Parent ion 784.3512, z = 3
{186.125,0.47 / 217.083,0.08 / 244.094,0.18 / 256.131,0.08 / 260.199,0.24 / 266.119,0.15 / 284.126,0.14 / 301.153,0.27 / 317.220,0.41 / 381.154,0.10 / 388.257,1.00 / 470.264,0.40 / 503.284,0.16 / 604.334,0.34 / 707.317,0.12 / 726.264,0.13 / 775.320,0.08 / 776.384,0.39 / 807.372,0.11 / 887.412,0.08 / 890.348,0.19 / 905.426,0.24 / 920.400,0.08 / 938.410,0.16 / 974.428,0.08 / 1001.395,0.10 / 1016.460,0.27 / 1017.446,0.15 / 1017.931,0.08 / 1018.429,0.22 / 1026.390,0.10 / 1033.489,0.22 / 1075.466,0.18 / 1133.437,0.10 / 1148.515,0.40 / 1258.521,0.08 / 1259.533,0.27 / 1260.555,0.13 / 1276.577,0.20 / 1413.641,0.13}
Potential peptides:
* (+57.02)-KDQGGYTMHQDQEGDTDAGLK (prob. 80%)
* K(+57.02)DQGGYTMHQDQEGDTDAGLK (prob. 10%)
Species: Homo sapiens | Precursor neutral mass: 2350.032 Da
Peak labels under the best match: 186.13 b1+ | 217.08 internal-DT | 244.09 internal-DQ | 260.20 y2+ | 284.13 b2-NH3+ | 301.15 b2+ | 317.22 y3+ | 381.15 internal-HQD | 388.26 y4+ | 503.28 y5+ | 604.33 y6+ | 707.32 y13++ | 776.38 y8+ | 807.37 b7+ | 887.41 y9-H2O+ | 905.43 y9+ | 920.40 b8-H2O+ | 938.41 b8+ | 1016.46 y10-NH3+ | 1017.45 y19-NH3++ | 1033.49 y10+ | 1075.47 b9+ | 1148.52 y11+ | 1259.53 y12-NH3+ | 1276.58 y12+ | 1413.64 y13+

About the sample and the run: The sample material stems from Homo sapiens. Misfolded tau aggregates were immunoprecipitated from postmortem brain of patients with Alzheimer's disease, progressive supranuclear palsy and dementia with Lewy bodies to compare disease-specific tau interactomes. PBS-soluble and sarkosyl-soluble brain fractions were pulled down with the misfolded-tau antibody T18 and quantified by label-free LC-MS/MS, with each sample injected twice. Recorded for this sample: material: postmortem brain; clinical group: progressive supranuclear palsy; treatment: pull-down with T18 anti-misfolded tau antibody. Proteins were digested with trypsin. Measured on Q Exactive (HCD).